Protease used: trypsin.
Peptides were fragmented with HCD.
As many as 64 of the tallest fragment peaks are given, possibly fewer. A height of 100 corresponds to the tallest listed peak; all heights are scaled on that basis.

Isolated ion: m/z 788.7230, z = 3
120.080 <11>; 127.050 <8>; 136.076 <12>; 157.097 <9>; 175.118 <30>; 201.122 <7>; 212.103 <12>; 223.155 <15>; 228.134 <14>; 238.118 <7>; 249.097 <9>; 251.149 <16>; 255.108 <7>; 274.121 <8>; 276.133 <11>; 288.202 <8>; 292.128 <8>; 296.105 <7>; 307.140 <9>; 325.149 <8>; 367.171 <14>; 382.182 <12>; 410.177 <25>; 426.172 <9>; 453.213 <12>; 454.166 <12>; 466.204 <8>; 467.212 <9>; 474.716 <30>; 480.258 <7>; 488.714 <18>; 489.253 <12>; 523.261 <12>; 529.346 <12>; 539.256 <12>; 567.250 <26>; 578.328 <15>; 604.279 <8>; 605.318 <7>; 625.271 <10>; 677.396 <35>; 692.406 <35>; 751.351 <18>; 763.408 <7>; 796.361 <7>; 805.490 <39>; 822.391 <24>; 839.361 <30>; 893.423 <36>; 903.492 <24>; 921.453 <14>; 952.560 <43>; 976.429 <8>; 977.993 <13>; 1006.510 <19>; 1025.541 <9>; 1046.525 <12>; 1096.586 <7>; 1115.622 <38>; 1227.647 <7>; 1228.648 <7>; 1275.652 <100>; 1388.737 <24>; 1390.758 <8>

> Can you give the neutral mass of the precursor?
The neutral mass is 2363.147 Da, from (m/z − 1.00728) × 3.

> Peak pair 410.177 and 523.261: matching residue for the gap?
Peak-to-peak difference 113.084; matches leucine or isoleucine (L/I), residue mass 113.084.

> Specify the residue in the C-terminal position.
R = arginine.

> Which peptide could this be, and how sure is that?
1. (+43.01)-TQHLSNDHIC(+57.02)YFLYQILR (prob. 99%)

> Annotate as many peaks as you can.
- 175.118: y1
- 288.202: y2
- 529.346: y4
- 692.406: y5
- 805.490: y6
- 952.560: y7
- 1115.622: y8
- 1275.652: y9
- 1388.737: y10
- 763.408: y11++
- 921.453: y14++
- 977.993: y15++
- 1046.525: y16++
- 410.177: b3
- 523.261: b4
- 839.361: b7
- 976.429: b8
- 488.714: b8++
- 625.271: b10++
- 255.108: b2-H2O
- 382.182: a3
- 201.122: internal-LS
- 223.155: internal-HL-CO
- 251.149: internal-HL
- 274.121: internal-IC(+57.02)
- 292.128: internal-YQ
- 454.166: internal-SNDH
- 120.080: F immonium
- 136.076: Y immonium